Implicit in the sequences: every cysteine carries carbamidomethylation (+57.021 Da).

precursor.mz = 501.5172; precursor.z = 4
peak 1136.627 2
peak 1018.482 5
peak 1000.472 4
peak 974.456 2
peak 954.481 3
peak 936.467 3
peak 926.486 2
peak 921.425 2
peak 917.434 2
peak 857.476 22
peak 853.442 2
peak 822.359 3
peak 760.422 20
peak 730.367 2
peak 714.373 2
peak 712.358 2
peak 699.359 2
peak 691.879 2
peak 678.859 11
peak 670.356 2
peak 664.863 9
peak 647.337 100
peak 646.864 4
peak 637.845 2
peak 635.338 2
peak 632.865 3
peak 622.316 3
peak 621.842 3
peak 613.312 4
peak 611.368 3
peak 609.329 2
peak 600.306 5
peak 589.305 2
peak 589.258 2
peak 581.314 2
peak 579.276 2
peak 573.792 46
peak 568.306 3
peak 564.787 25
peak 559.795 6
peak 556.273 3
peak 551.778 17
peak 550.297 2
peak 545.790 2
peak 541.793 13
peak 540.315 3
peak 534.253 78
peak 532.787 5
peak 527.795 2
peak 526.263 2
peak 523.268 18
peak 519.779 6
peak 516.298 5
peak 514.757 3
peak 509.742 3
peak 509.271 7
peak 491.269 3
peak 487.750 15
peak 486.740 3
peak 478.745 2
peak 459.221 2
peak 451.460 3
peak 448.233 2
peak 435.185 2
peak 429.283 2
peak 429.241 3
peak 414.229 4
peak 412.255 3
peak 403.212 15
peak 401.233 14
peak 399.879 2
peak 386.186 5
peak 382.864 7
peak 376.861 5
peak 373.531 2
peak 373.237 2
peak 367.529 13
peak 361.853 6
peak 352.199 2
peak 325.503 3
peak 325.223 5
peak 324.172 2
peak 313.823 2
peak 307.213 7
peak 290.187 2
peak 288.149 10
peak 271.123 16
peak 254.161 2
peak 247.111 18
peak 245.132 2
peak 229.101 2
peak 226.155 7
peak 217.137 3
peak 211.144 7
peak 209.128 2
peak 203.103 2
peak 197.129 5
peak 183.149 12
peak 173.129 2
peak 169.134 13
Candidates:
1. KPVSQMRM[+15.9949]ATPLLMRPM, likely
2. KPVSQM[+15.9949]RMATPLLMRPM, long shot
These differ only in where the modification sits.
Ion assignments for the first candidate:
169.134 → internal PV-CO
183.149 → internal PL-CO
197.129 → internal PV
209.128 → b2-NH3
211.144 → internal PL
217.137 → internal LM-CO
226.155 → b2
229.101 → y2-H2O
245.132 → internal LM
247.111 → y2
254.161 → internal RP
288.149 → internal MR
307.213 → b3-H2O
324.172 → y5++
325.223 → b3
325.503 → b8+++
382.864 → b10+++
386.186 → y3-NH3
401.233 → internal LMR
403.212 → y3
412.255 → b4
414.229 → b7++
429.241 → y7++
435.185 → internal MRM[+15.9949]
478.745 → b8-H2O++
487.750 → b8++
514.757 → b9-NH3++
523.268 → b9++
534.253 → y4
540.315 → b5
564.787 → b10-H2O++
573.792 → b10++
611.368 → internal PLLMR
613.312 → b11-H2O++
622.316 → b11++
647.337 → y5
678.859 → b12++
699.359 → internal PVSQMR
760.422 → y6
857.476 → y7

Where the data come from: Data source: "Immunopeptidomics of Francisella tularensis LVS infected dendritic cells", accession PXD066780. Sample preparation did not include digestion with a protease. Instrument of acquisition: Q Exactive.